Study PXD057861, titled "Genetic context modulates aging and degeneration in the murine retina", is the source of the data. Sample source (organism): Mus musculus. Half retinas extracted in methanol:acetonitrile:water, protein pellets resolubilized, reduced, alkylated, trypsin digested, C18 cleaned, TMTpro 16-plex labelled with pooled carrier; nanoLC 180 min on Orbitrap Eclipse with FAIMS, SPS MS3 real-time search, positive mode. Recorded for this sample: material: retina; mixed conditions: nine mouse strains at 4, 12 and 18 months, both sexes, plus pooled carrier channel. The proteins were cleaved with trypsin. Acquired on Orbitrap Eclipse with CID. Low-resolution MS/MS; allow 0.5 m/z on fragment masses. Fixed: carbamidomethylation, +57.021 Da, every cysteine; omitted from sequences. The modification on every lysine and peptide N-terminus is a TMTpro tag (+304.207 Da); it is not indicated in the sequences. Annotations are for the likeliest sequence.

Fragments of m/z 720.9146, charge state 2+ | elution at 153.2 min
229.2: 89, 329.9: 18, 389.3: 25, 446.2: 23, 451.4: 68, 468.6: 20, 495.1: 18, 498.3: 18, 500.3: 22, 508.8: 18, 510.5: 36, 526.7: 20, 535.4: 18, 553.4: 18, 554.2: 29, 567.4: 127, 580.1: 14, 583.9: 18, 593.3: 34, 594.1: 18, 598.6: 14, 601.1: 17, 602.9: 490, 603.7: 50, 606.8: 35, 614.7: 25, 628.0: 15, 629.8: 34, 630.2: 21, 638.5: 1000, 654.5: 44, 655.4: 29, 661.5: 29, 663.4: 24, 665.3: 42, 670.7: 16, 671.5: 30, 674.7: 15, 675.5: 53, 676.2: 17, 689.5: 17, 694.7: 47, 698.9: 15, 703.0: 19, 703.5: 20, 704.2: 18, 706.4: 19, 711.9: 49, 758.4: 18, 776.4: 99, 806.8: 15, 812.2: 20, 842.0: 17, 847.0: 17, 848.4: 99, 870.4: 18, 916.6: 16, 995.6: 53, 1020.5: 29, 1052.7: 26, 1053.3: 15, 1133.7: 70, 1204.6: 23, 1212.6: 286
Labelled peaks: 665.3 = y6+, 675.5 = b3+, 711.9 = p-H2O++, 776.4 = b4+, 1020.5 = b6+, 1133.7 = b7+, 1204.6 = b8+
Best match: LAWTPFLAAF
Confidence: probable, 85%
Next best: something unlisted - outside chance, 15%
Explained intensity: 10%
Backbone bonds with an ion: 5 of 9
Source protein: Brefeldin A-inhibited guanine nucleotide-exchange protein 1 (Arfgef1, G3X9K3)
Taxon: Mus musculus
Measured neutral mass: 1439.815 Da
Peptide ends: one end was not made by the enzyme
Residues whose order the peaks leave open: L1-W3, P5-F6, A9-F10